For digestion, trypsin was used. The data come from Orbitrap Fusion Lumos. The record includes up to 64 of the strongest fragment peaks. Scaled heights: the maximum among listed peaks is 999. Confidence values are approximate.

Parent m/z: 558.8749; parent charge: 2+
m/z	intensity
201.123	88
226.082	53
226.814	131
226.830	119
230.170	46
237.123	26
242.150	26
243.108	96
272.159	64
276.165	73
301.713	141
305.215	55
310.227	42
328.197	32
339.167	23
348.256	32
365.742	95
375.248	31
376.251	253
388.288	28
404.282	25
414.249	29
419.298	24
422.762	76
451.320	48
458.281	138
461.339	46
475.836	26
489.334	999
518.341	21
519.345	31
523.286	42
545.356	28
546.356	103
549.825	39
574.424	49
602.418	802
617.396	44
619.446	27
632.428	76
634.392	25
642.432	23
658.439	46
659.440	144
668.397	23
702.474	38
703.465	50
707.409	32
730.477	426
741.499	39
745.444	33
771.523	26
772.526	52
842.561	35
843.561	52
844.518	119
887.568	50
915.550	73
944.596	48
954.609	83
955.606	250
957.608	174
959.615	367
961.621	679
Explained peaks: b1 = 376.251 | b4 = 659.440 | b3 = 546.356 | whole tag = 305.215 | b5 = 772.526 | b6 = 843.561 | y7 = 741.499 | y3-NH3 = 328.197 | a1 = 348.256 | y6 = 642.432
Proposed sequence: [TMTpro]-AVALLAVR
Probability: 0.90
Alternatives: none close
Modified residues: a TMTpro tag on the N-terminus
Bonds covered: 6 of 7
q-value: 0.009
Precursor neutral mass: 1115.735 Da
Order not fixed by the main ion series: V7-R8